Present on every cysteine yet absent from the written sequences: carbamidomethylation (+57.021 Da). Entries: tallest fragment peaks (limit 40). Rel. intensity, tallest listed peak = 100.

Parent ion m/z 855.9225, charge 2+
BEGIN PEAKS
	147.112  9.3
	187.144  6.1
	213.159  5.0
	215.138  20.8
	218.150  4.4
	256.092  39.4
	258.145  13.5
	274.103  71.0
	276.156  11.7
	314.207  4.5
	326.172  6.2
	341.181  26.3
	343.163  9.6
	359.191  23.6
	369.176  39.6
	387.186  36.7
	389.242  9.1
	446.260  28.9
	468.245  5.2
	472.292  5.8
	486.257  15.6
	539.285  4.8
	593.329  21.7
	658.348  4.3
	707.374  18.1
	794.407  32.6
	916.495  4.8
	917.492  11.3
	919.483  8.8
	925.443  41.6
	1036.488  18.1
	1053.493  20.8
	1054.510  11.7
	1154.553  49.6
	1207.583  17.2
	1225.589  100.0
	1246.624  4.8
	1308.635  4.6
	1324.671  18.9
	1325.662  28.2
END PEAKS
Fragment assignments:
ion	m/z
y1+	147.112
y2+	276.156
y3+	389.242
y4+	446.260
y5+	593.329
y6+	707.374
y7+	794.407
y8+	925.443
y9+	1053.493
y10+	1154.553
y11+	1225.589
y12+	1324.671
b3+	274.103
b4+	387.186
b5+	486.257
b7+	658.348
y2-H2O+	258.145
y9-NH3+	1036.488
y11-H2O+	1207.583
b3-H2O+	256.092
b4-H2O+	369.176
b5-H2O+	468.245
b6-H2O+	539.285
a4+	359.191
int(TL-CO)	187.144
int(LV)	213.159
int(TL)	215.138
int(TLV)	314.207
Proposed sequence: GDTLVATQMSNFGLEK - 0.99
Molecular formula: C73H119N19O26S
Calculated mass: 1709.8294 Da
Matched intensity: 84%
Bond coverage: 13 of 15
Order not shown by the fragments: G1-T3

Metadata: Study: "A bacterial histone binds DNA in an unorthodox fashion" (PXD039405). Recorded for this sample: organism: Bdellovibrio bacteriovorus; material: cells; extract: whole cell extract; method: Q Exactive, HCD, 120 min gradient. Protein digestion was performed with trypsin. Method used for fragmentation: HCD.